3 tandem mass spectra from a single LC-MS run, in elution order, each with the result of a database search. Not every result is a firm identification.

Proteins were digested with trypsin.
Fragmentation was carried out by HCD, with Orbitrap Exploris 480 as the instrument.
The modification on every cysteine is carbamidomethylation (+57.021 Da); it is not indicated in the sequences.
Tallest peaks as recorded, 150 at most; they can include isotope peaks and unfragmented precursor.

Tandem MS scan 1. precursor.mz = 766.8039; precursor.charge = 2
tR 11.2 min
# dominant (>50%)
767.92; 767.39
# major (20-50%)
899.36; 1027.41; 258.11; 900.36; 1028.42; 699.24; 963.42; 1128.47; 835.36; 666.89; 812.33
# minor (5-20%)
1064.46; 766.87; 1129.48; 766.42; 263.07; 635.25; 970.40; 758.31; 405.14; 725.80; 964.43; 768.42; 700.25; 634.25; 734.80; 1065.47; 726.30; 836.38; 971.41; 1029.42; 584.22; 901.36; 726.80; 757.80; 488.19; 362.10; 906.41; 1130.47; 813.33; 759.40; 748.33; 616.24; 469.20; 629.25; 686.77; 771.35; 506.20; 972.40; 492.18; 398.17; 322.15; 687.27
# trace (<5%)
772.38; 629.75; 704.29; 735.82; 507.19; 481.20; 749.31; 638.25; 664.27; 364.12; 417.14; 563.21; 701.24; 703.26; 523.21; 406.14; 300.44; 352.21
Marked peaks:
258.11 b3
263.07 int(DM(+15.99))
362.10 int(DDM)
364.12 int(DM(+15.99)T)
405.14 b4
406.14 b4+i
469.20 y3
488.19 b5-H2O
506.20 b5
563.21 b6
584.22 y4
616.24 b7-H2O
629.25 y11-H2O²⁺
634.25 b7
638.25 y11²⁺
686.77 y12-H2O²⁺
699.24 y5
700.25 y5+i
703.26 b8-H2O
734.80 prec-CH4SO²⁺
757.80 prec-H2O²⁺
758.31 prec-NH3²⁺
812.33 y6
813.33 y6+i
899.36 y7
900.36 y7+i
901.36 y7+2i
970.40 y8
971.41 y8+i
1027.41 y9
1028.42 y9+i
1029.42 y9+2i
1128.47 y10
1129.48 y10+i
1130.47 y10+2i
Likeliest peptide: AADM(+15.99)TGASIDDMM(+31.99)R (confidence 45%) / AADM(+15.99)TGASIDDM(+31.99)MR (confidence 45%)

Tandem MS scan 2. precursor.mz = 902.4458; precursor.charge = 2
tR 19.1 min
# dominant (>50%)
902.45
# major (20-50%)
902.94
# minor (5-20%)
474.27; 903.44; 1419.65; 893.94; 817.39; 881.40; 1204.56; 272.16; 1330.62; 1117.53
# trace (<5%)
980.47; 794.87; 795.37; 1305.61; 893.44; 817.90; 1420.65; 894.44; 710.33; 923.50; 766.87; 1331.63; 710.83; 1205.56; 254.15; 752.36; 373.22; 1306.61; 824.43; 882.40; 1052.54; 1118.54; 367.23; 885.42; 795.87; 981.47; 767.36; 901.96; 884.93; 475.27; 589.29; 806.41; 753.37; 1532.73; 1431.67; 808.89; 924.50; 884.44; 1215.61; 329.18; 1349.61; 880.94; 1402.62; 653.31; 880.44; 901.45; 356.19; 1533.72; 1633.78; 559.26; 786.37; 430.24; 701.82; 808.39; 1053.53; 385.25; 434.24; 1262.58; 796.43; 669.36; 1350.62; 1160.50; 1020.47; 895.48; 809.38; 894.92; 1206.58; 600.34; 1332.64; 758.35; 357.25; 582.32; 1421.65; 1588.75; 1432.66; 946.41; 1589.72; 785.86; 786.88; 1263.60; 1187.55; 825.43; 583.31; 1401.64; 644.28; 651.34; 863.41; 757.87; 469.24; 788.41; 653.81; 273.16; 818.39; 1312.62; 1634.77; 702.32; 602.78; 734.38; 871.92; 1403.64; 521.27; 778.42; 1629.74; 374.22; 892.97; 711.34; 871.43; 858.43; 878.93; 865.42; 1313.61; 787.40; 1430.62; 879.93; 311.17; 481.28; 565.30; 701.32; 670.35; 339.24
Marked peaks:
254.15 b3-H2O
272.16 b3
273.16 b3+i
329.18 int(TIN)
356.19 y3-NH3
357.25 a4
367.23 b4-H2O
373.22 y3
374.22 y3+i
385.25 b4
474.27 y4
475.27 y4+i
481.28 b5-H2O
559.26 y9²⁺
582.32 b6-H2O
583.31 b6-NH3
589.29 y5
600.34 b6
602.78 y10²⁺
653.31 y11²⁺
653.81 y11²⁺+i
669.36 b7-H2O
670.35 b7-NH3
701.32 y12-H2O²⁺
701.82 y12-NH3²⁺
702.32 y12-NH3²⁺+i
710.33 y12²⁺
710.83 y12²⁺+i
711.34 y12²⁺+2i
752.36 y6
753.37 y6+i
757.87 y13-H2O²⁺
758.35 y13-NH3²⁺
766.87 y13²⁺
796.43 a8
806.41 b8-H2O
808.39 b15²⁺
808.89 y14-NH3²⁺
809.38 y14-NH3²⁺+i
817.39 y14²⁺
817.90 y14²⁺+i
818.39 y14²⁺+2i
824.43 b8
825.43 b8+i
865.42 y15-NH3²⁺
881.40 y7
882.40 y7+i
893.44 prec-H2O²⁺
893.94 prec-NH3²⁺
894.44 prec-NH3²⁺+i
902.45 prec²⁺
902.94 prec²⁺+i
903.44 prec²⁺+2i
923.50 b9
924.50 b9+i
980.47 y8
981.47 y8+i
1052.54 b10
1053.53 b10+i
1117.53 y9
1118.54 y9+i
1187.55 y10-NH3
1204.56 y10
1205.56 y10+i
1215.61 b11
1305.61 y11
1306.61 y11+i
1312.62 b12-H2O
1330.62 b12
1331.63 b12+i
1332.64 b12+2i
1401.64 y12-H2O
1402.62 y12-NH3
1419.65 y12
1420.65 y12+i
1421.65 y12+2i
1431.67 b13
1432.66 b13+i
1532.73 y13
1633.78 y14
1634.77 y14+i
Likeliest peptide: GITINTSHVEYDTPSR(+14.02) (confidence 85%)
PTMs: methylation on R16; Intensity explained: 89%; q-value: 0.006

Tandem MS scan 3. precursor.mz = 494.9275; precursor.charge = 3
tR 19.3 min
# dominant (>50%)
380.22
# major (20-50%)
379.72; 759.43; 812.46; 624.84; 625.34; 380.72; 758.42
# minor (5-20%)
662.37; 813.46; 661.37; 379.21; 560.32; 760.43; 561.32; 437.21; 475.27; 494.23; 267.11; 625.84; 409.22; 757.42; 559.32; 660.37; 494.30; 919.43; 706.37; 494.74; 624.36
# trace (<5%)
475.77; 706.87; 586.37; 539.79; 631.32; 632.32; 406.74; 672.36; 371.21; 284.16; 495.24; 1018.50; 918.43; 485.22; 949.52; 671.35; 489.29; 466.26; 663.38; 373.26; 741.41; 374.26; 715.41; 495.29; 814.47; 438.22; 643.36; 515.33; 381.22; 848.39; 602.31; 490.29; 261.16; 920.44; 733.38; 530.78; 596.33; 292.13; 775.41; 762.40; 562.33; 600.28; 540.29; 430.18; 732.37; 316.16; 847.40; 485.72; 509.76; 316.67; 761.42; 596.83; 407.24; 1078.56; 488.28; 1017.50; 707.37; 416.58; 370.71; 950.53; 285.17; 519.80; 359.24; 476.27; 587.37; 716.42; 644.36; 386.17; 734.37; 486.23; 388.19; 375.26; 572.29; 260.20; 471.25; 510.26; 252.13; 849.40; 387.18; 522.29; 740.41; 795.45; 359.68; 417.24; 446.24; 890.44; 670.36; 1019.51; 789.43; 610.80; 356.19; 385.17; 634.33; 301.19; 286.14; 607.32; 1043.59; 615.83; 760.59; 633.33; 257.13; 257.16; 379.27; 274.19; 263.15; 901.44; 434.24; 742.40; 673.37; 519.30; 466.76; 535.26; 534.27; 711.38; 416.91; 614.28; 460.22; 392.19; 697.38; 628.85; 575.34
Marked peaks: -
Likeliest peptide: unassigned